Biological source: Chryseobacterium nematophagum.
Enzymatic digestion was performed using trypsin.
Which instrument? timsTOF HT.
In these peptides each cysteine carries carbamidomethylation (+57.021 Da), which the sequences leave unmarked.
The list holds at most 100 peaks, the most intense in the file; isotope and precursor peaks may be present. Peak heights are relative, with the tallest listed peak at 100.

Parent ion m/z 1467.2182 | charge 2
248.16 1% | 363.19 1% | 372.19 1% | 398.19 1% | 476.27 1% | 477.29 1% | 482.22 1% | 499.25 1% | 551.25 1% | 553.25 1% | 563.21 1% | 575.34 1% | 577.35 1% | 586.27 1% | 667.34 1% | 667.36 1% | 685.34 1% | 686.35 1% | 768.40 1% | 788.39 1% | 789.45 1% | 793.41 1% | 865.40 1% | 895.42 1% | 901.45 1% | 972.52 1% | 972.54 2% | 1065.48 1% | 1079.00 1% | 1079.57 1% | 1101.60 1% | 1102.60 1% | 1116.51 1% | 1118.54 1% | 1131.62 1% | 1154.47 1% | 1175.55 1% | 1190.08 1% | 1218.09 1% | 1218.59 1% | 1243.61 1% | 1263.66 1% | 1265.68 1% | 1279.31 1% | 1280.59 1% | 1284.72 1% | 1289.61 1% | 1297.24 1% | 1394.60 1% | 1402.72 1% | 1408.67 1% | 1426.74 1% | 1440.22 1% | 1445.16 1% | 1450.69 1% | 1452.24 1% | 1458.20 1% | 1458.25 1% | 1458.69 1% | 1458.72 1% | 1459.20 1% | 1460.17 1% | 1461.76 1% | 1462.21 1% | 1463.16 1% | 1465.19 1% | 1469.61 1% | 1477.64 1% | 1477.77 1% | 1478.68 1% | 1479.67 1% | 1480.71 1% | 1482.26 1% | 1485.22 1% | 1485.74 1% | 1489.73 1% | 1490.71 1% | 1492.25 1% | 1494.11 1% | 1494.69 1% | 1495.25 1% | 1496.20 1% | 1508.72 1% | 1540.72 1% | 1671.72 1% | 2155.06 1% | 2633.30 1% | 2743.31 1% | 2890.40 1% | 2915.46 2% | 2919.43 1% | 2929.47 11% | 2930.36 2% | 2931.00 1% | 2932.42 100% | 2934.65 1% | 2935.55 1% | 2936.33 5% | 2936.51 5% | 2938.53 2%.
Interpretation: QGDVVSVTNSEYDLYYGAPSNVVLDTK (confidence 0.60)
Marked peaks: y2+ (248.16), y3+ (363.19), y4+ (476.27), y5+ (575.34), y9+ (972.54), y12+ (1263.66), y13+ (1426.74), y22++ (1218.09), y24+ (2633.30), b5+ (499.25), b6+ (586.27), b7+ (685.34), b11+ (1116.51), b13+ (1394.60), y19-H2O++ (1065.48), b5-NH3+ (482.22), b7-H2O+ (667.34), b8-H2O+ (768.40), prec-H2O++ (1458.20), prec-NH3++ (1458.72), y22++ 13C (1218.59), prec-H2O++ 13C (1458.69), prec-H2O++ 13C2 (1459.20)